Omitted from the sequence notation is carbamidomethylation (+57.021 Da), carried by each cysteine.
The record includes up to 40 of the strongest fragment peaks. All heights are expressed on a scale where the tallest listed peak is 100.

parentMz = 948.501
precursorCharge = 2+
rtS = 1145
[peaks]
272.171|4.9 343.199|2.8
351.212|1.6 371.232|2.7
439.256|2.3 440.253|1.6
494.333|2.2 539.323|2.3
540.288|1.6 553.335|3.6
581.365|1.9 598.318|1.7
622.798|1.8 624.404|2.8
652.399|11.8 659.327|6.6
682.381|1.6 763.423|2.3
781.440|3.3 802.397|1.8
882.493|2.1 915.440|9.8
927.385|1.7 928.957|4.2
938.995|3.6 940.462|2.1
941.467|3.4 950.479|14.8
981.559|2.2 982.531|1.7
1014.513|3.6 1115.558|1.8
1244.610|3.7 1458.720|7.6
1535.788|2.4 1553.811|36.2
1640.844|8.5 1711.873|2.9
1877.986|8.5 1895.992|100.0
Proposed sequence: LAASPLVETVNAACQVPR (99%)
Monoisotopic mass: 1894.9935 Da
Matched intensity: 77%
Cleavages seen: 11 of 17
Protein match: FtsX-like permease family protein (Amuc_0334, B2UMW7)
Location: 88-105
Protein's organism: Akkermansia muciniphila
Observed mass: 1894.987 Da
Residues whose order the peaks leave open: L1-A2, N11-A13, C14-V16, P17-R18
Fragment assignments: y2 = 272.171, b4 = 343.199, internal PLVE = 439.256, b5 = 440.253, b6 = 553.335, y11^2 = 622.798, a7 = 624.404, b7 = 652.399, y5 = 659.327, b8-H2O = 763.423, b8 = 781.440, b9 = 882.493, y8 = 915.440, b10 = 981.559, y9 = 1014.513, y10 = 1115.558, y11 = 1244.610, y14-H2O = 1535.788, y14 = 1553.811, y15 = 1640.844, y16 = 1711.873, parent = 1895.992

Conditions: Organism of origin: Akkermansia muciniphila ATCC BAA-835. Sample conditions: strain: ATCC BAA-835; treatment: monoculture; medium: BHI base medium; material: cell pellet; time: 24 h. Proteins were subjected to digestion with trypsin. The measurements were made on timsTOF Pro.